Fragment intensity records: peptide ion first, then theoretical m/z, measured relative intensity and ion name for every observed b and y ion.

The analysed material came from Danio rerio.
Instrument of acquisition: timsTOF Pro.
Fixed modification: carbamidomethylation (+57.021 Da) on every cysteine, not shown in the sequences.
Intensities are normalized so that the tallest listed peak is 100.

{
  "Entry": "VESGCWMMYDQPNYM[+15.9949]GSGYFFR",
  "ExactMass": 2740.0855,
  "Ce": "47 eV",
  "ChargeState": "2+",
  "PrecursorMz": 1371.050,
  "mz": [322.187,469.256,533.202,632.319,689.341,719.282,833.394,850.322,980.429,981.363,1259.453,1387.512,1482.647],
  "intensity": [93,46,75,23,16,72,54,100,98,16,18,70,19],
  "ann": ["y2","y3","b5","y4","y5","b6","y7","b7","y8","b8","b10","b11","y12"]
}

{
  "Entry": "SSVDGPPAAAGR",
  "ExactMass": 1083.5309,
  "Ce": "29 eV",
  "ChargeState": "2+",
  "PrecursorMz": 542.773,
  "mz": [274.140,303.178,374.215,389.167,445.252,446.188,542.305,543.241,639.357,696.379,811.406,910.474],
  "intensity": [24,24,43,36,46,65,52,22,61,100,50,13],
  "ann": ["b3","y3","y4","b4","y5","b5","y6","b6","y7","y8","y9","y10"]
}

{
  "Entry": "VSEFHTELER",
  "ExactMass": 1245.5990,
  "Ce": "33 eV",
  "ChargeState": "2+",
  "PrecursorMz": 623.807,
  "mz": [304.162,316.150,417.246,463.219,546.288,600.278,647.336,701.325,784.395,830.368,931.463,943.452,1060.506,1147.538],
  "intensity": [26,27,37,32,78,31,100,27,77,20,7,17,6,17],
  "ann": ["y2","b3","y3","b4","y4","b5","y5","b6","y6","b7","y7","b8","y8","y9"]
}

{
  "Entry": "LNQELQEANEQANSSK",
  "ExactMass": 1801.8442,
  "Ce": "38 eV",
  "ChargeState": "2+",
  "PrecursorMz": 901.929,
  "mz": [321.177,356.193,435.220,485.235,506.257,598.320,634.315,726.378,763.358,855.421,877.401,926.458,948.438,1077.481,1169.543,1205.539,1297.602,1575.724],
  "intensity": [50,50,24,80,100,40,29,44,40,17,7,25,19,28,19,9,8,8],
  "ann": ["y3","b3","y4","b4","y5","b5","y6","b6","y7","b7","y8","b8","y9","y10","b10","y11","b11","y14"]
}

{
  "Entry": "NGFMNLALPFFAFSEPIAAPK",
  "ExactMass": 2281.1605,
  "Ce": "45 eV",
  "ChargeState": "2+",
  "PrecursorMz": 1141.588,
  "mz": [244.166,315.203,319.140,386.240,450.181,564.224,596.377,677.308,725.419,748.345,812.451,861.429,958.482,959.520,1030.557,1105.550,1177.625,1421.746,1470.724,1534.830],
  "intensity": [46,55,83,38,54,42,31,14,26,91,18,100,23,41,19,11,29,37,20,49],
  "ann": ["y2","y3","b3","y4","b4","b5","y6","b6","y7","b7","y8","b8","b9","y9","y10","b10","y11","y13","b13","y14"]
}

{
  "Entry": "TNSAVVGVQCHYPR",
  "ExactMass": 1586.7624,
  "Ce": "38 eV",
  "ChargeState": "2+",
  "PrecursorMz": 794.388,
  "mz": [216.098,272.172,303.130,374.167,435.235,473.235,572.294,572.304,629.325,728.394,732.325,856.452,860.383,959.452,1016.473,1016.483,1115.542,1153.542,1214.610,1316.605,1372.679],
  "intensity": [30,54,27,100,41,80,30,71,32,27,37,10,52,37,64,49,18,19,9,21,19],
  "ann": ["b2","y2","b3","b4","y3","b5","y4","b6","b7","b8","y5","b9","y6","y7","y8","b10","y9","b11","y10","b12","y12"]
}

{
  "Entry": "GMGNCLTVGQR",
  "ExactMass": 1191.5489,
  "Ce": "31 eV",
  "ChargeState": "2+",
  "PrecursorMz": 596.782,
  "mz": [246.091,303.178,360.134,360.199,459.267,520.164,560.315,633.248,673.399,734.296,833.364,833.430,890.386,947.473,1004.494],
  "intensity": [5,6,10,41,20,9,100,5,3,3,8,2,2,5,7],
  "ann": ["b3","y2","b4","y3","y4","b5","y5","b6","y6","b7","b8","y7","b9","y8","y9"]
}

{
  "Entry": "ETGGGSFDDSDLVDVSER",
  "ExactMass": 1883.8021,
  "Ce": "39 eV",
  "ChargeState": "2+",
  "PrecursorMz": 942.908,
  "mz": [231.098,288.119,304.162,345.140,391.194,402.162,489.194,490.262,605.289,636.262,704.357,751.289,817.441,866.316,932.468,953.348,1019.500,1134.527,1249.554,1280.528,1396.623,1483.655,1654.719],
  "intensity": [19,20,9,23,45,18,16,40,100,12,15,4,34,15,12,11,4,19,15,18,9,4,4],
  "ann": ["b2","b3","y2","b4","y3","b5","b6","y4","y5","b7","y6","b8","y7","b9","y8","b10","y9","y10","y11","b13","y12","y13","y16"]
}

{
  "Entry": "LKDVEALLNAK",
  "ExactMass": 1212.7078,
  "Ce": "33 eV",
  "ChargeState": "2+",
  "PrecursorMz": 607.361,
  "mz": [218.150,242.186,332.193,357.213,445.277,456.282,558.361,585.324,629.398,656.361,758.441,769.445,857.509,882.529,972.536,996.572,1100.631],
  "intensity": [84,60,46,29,90,63,51,14,14,17,76,77,30,67,100,50,31],
  "ann": ["y2","b2","y3","b3","y4","b4","y5","b5","y6","b6","y7","b7","y8","b8","y9","b9","y10"]
}

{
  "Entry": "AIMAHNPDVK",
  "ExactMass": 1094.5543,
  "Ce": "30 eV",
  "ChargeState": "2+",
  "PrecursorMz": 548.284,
  "mz": [246.181,316.169,361.208,387.206,458.261,524.265,572.304,638.308,709.363,735.361,780.400,850.388,911.440,949.456,1024.524],
  "intensity": [23,19,21,7,100,41,70,63,89,9,99,59,82,12,1],
  "ann": ["y2","b3","y3","b4","y4","b5","y5","b6","y6","b7","y7","b8","y8","b9","y9"]
}

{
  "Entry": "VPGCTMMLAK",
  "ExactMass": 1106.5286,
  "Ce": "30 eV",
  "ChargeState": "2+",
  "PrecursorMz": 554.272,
  "mz": [197.128,218.150,254.150,331.234,414.181,462.274,515.228,593.315,646.269,694.363,777.309,854.393,911.415,1008.468],
  "intensity": [16,100,67,81,85,58,67,30,90,37,42,51,81,79],
  "ann": ["b2","y2","b3","y3","b4","y4","b5","y5","b6","y6","b7","y7","y8","y9"]
}

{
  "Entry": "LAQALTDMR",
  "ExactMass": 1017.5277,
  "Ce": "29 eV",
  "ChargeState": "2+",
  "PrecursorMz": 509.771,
  "mz": [306.159,313.187,384.224,421.186,497.308,522.234,635.318,706.355,713.383,834.414,844.423,905.451],
  "intensity": [24,2,11,13,5,40,79,100,13,30,11,10],
  "ann": ["y2","b3","b4","y3","b5","y4","y5","y6","b7","y7","b8","y8"]
}

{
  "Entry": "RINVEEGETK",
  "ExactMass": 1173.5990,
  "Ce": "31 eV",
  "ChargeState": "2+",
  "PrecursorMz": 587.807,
  "mz": [384.235,434.225,483.304,563.267,612.346,692.310,741.389,798.410,927.453,1028.501],
  "intensity": [40,74,76,48,100,42,90,40,48,46],
  "ann": ["b3","y4","b4","y5","b5","y6","b6","b7","b8","b9"]
}

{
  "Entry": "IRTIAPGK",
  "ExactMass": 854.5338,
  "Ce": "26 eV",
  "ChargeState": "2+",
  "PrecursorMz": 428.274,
  "mz": [204.134,270.192,301.187,371.240,372.224,484.324,485.308,555.361,586.356,652.414,709.436,742.457],
  "intensity": [83,60,80,38,55,70,100,77,46,36,59,55],
  "ann": ["y2","b2","y3","b3","y4","b4","y5","b5","y6","b6","b7","y7"]
}